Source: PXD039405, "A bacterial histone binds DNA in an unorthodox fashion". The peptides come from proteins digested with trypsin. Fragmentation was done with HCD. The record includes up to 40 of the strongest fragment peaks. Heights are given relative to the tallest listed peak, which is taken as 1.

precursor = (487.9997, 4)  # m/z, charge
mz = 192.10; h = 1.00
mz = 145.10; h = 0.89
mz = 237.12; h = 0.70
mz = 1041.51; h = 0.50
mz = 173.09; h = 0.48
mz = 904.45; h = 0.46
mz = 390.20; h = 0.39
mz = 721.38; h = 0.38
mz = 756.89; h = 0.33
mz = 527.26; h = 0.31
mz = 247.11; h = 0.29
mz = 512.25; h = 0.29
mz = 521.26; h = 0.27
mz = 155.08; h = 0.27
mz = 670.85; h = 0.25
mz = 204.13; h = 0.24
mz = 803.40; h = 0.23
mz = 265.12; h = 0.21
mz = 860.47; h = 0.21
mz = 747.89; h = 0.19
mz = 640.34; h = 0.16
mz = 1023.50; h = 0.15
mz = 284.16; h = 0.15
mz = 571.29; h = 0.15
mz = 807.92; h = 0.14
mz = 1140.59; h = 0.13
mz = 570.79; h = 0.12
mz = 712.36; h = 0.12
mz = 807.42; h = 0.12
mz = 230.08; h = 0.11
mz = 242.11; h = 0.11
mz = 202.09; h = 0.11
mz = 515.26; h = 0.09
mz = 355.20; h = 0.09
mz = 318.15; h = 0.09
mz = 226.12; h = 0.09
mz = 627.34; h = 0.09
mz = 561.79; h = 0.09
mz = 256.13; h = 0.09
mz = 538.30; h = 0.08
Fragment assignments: 204.13 (y2); 390.20 (y4); 527.26 (y5); 640.34 (y6); 803.40 (y7); 904.45 (y8); 1041.51 (y9); 521.26 (y9(2+)); 1140.59 (y10); 570.79 (y10(2+)); 627.34 (y11(2+)); 670.85 (y12(2+)); 721.38 (y13(2+)); 756.89 (y14(2+)); 807.42 (y15(2+)); 265.12 (b2); 1023.50 (y9-H2O); 512.25 (y9-H2O(2+)); 561.79 (y10-H2O(2+)); 747.89 (y14-H2O(2+)); 247.11 (b2-H2O); 318.15 (b3-H2O); 237.12 (a2); 145.10 (internal TA-CO); 155.08 (internal TA-H2O); 173.09 (internal TA); 515.26 (internal HTYL); 571.29 (y10(2+) M+1); 807.92 (y15(2+) M+1)
Call: YTATATSLVHTYLHGEGK
P(correct): 99%
Modified residues: none; Chemical formula: C87H133N23O28; Mass error: +0.3 ppm; Backbone bonds with an ion: 14 of 17; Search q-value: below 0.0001; Source protein: Elongation factor Ts (tsf, P61331); Taxon: Bdellovibrio bacteriovorus; Measured neutral mass: 1947.970 Da; Order taken from the database: Y1-T2, G15-E16, G17-K18